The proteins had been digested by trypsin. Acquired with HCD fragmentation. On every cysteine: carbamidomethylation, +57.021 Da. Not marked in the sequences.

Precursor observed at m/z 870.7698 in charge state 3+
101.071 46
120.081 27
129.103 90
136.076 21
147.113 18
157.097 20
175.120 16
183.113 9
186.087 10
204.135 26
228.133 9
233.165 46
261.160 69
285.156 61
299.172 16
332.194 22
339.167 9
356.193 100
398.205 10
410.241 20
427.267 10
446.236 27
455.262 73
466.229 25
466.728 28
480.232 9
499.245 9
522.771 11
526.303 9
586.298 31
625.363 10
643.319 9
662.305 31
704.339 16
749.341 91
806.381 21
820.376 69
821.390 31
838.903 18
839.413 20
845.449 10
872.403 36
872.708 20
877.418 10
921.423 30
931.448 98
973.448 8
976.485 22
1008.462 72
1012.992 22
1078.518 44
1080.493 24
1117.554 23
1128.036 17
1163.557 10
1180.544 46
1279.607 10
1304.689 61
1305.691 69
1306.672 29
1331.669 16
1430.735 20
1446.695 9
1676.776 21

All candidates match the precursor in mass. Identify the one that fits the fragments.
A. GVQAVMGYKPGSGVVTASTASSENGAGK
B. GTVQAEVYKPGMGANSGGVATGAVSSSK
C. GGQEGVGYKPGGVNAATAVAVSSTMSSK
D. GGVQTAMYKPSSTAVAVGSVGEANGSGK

A - GVQAVMGYKPGSGVVTASTASSENGAGK. Matched b and y fragment ions: 27 for A, 2 for B, 1 for C and 3 for D.

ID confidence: 0.99
Marked peaks: {"147.11": "y1", "204.14": "y2", "332.19": "y4", "446.24": "y5", "662.31": "y7", "749.34": "y8", "820.38": "y9", "921.42": "y10", "1008.46": "y11", "1180.54": "y13", "1279.61": "y14", "1676.78": "y19", "838.90": "y19++", "1012.99": "y22++", "1078.52": "y23++", "1128.04": "y24++", "1163.56": "y25++", "157.10": "b2", "285.16": "b3", "356.19": "b4", "455.26": "b5", "586.30": "b6", "643.32": "b7", "806.38": "b8", "1331.67": "b14", "1430.74": "b15", "845.45": "b18++", "339.17": "b4-NH3", "129.10": "a2", "427.27": "a5", "186.09": "GAG internal", "228.13": "VQ internal", "299.17": "VQA internal", "398.21": "PGSGV internal", "101.07": "Imm-Q", "136.08": "Imm-Y"}